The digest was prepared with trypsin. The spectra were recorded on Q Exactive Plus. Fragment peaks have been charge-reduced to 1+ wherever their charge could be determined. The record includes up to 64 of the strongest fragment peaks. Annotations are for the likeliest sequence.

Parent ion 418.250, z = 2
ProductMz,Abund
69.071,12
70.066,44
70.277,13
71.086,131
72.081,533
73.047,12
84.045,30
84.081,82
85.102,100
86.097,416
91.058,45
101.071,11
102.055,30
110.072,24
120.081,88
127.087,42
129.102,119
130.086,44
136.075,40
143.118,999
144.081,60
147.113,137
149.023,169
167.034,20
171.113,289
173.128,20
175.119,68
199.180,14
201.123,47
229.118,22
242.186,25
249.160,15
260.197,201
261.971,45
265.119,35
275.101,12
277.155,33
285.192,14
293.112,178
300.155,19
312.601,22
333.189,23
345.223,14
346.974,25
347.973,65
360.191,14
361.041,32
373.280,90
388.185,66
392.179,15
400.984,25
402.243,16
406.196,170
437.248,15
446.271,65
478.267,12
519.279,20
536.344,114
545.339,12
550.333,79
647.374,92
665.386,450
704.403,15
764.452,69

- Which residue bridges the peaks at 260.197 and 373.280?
  Gap 113.083: leucine or isoleucine (L/I), residue mass 113.084.

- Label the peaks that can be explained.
  147.113 -> y1 +K, 260.197 -> y2 +L, 373.280 -> y3 +L, 536.344 -> y4 +Y, 665.386 -> y5 +E, 764.452 -> y6 +V, 171.113 -> b2 +AV, 300.155 -> b3 +E, 129.102 -> y1-H2O, 130.086 -> y1-NH3, 242.186 -> y2-H2O, 647.374 -> y5-H2O, 143.118 -> a2, 201.123 -> internal VE-CO, 229.118 -> internal VE, 249.160 -> internal YL-CO, 265.119 -> internal EY-CO, 275.101 -> internal EY-H2O, 277.155 -> internal YL, 293.112 -> internal EY, 388.185 -> internal EYL-H2O, 392.179 -> internal VEY, 406.196 -> internal EYL, 519.279 -> internal EYLL, 72.081 -> imm(V), 84.045 -> imm(E-H2O), 84.081 -> imm(K-NH3), 86.097 -> imm(L/I), 102.055 -> imm(E), 136.075 -> imm(Y)

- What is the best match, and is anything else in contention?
  AVEYLLK (0.99)

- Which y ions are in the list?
  y1, y2, y3, y4, y5 and y6.

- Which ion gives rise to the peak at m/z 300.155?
  m/z: 300.155 | Ion: b3 | Description: the first 3 residues (AVE), charge 1+

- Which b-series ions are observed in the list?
  b2 and b3.